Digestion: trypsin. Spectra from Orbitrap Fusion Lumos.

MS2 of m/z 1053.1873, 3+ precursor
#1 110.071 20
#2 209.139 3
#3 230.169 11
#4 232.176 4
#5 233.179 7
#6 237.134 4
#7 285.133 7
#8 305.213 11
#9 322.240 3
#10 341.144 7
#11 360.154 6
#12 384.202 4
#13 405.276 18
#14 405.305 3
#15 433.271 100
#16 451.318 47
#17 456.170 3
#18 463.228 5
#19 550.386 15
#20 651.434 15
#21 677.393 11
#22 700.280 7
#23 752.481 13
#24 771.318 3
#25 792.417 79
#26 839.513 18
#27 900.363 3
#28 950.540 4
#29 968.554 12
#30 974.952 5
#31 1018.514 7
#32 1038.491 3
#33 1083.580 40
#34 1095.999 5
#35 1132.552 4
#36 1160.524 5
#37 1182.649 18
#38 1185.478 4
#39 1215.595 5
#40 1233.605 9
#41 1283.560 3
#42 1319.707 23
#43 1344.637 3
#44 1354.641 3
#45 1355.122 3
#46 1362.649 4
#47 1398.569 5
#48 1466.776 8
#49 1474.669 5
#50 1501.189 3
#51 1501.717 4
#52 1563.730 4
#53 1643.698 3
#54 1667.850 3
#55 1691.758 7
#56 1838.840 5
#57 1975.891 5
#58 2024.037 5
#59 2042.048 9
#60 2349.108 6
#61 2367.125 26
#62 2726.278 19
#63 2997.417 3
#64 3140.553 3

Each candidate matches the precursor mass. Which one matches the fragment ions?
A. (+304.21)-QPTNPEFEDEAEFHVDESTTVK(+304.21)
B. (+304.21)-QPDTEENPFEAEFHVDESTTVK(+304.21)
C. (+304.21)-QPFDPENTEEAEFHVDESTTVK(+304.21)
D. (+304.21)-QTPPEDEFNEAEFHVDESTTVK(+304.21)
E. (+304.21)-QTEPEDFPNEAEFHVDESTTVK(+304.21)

(C)

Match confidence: 99%
Labelled peaks:
imm H 110.071
internal-HV-CO 209.139
internal-HV 237.134
internal-FH 285.133
intact tag 305.213
internal-PEN 341.144
internal-PFD 360.154
internal-FHV 384.202
a1 405.276
b1 433.271
y1 451.318
internal-DPEN 456.170
y2 550.386
y3 651.434
b3 677.393
internal-PENTEE 700.280
y4 752.481
b4 792.417
y5 839.513
y6-H2O 950.540
y6 968.554
b6 1018.514
y7 1083.580
b7 1132.552
y8 1182.649
b8-H2O 1215.595
b8 1233.605
y9 1319.707
b9-H2O 1344.637
b9 1362.649
y10 1466.776
b10-NH3 1474.669
b12 1691.758
b13 1838.840
b14 1975.891
y18-NH3 2349.108